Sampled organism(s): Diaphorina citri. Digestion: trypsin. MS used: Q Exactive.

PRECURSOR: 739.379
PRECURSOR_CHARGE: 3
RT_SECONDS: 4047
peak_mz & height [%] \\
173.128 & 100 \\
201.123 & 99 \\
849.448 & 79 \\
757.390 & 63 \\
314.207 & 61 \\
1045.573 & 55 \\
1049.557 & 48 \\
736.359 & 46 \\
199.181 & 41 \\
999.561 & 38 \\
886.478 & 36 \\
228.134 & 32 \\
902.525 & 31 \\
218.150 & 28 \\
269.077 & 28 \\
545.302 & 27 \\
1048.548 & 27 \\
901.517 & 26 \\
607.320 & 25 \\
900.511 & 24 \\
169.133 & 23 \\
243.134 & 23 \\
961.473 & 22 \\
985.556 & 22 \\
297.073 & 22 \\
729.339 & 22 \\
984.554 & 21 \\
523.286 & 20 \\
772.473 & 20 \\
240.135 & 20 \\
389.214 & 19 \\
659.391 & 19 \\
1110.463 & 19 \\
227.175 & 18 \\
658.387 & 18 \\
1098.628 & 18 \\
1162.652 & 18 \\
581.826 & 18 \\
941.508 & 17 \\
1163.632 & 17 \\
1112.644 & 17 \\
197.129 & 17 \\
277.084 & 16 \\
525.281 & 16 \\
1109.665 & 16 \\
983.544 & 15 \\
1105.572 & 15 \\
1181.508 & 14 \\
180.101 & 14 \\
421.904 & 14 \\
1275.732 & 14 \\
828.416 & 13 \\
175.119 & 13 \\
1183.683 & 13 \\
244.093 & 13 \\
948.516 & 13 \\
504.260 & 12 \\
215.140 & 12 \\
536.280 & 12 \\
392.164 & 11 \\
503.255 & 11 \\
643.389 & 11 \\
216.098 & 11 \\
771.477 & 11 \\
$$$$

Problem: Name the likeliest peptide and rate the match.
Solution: GSLEDQVVQTNPVLEAFGNAK, probability 99%

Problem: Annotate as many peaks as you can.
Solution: 201.123 (y2-NH3) | 849.448 (y8) | 1045.573 (y10) | 736.359 (y7) | 218.150 (y2) | 607.320 (y6) | 729.339 (b7) | 523.286 (y10 2+) | 240.135 (b3-H2O) | 389.214 (y4) | 828.416 (b8) | 948.516 (y9) | 536.280 (y5)

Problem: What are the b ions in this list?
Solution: b7 and b8.